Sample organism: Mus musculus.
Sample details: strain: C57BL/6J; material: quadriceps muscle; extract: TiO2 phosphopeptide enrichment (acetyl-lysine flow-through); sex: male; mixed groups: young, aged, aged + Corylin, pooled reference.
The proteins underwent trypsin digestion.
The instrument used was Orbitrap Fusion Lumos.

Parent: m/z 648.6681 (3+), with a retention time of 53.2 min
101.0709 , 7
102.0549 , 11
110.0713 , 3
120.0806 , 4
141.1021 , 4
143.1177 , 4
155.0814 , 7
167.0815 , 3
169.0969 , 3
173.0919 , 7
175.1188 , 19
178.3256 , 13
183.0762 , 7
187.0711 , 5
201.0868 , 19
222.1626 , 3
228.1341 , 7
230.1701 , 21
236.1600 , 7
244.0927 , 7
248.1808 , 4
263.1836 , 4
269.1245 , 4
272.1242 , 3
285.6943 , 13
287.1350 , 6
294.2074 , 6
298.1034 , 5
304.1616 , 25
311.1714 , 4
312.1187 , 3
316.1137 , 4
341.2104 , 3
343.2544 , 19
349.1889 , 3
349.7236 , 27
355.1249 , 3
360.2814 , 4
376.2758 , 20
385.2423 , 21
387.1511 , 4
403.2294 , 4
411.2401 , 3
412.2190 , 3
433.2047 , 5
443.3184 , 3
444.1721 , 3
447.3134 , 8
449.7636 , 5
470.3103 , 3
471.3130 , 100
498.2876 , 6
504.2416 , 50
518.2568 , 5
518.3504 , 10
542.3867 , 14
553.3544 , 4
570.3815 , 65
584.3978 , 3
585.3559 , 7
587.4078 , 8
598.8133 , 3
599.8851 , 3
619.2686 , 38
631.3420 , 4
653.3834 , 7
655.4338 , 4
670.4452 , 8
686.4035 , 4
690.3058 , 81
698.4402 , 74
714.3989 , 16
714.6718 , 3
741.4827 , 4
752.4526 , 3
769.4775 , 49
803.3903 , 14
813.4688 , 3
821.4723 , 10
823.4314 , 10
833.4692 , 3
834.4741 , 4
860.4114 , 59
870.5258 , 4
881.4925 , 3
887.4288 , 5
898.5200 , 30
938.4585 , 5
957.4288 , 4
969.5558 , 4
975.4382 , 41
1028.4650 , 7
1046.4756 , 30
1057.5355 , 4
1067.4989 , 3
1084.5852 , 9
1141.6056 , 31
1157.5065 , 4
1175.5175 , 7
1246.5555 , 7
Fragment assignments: y1 at 175.1188 | y2 at 304.1616 | y3 at 433.2047 | y4 at 504.2416 | y5 at 619.2686 | y6 at 690.3058 | y7 at 803.3903 | y8 at 860.4114 | y9 at 975.4382 | y10 at 1046.4756 | y11 at 1175.5175 | y12 at 1246.5555 | b1 at 343.2544 | b2 at 471.3130 | b3 at 570.3815 | b4 at 698.4402 | b5 at 769.4775 | b6 at 898.5200 | b7 at 969.5558 | b8 at 1084.5852 | b9 at 1141.6056 | y2-NH3 at 287.1350 | y9-H2O at 957.4288 | y10-H2O at 1028.4650 | y11-H2O at 1157.5065 | b3-NH3 at 553.3544 | b5-NH3 at 752.4526 | b6-NH3 at 881.4925 | a2 at 443.3184 | a3 at 542.3867 | a4 at 670.4452 | a5 at 741.4827 | a6 at 870.5258 | internal AE-CO at 173.0919 | internal AE-H2O at 183.0762 | internal AD at 187.0711 | internal AE at 201.0868 | internal QV at 228.1341 | internal ADG at 244.0927 | internal AEA at 272.1242 | internal EAD-H2O at 298.1034 | internal EAD at 316.1137 | internal AEAD at 387.1511 | imm Q at 101.0709 | imm E at 102.0549 | intact tag at 230.1701
Peptide: [TMT6plex]-LQVQAEADGLADAEER - secure, 99%
Chemical formula: C78[13C]4H135N22[15N]O31; Calculated mass: 1942.9799 Da; Precursor mass error: +1.3 ppm; Bond coverage: 15 of 15; Source protein: Myosin-4 (Myh4, Q5SX39); Position in protein: 893-908; Precursor neutral mass: 1942.982 Da; Order not fixed by the main ion series: none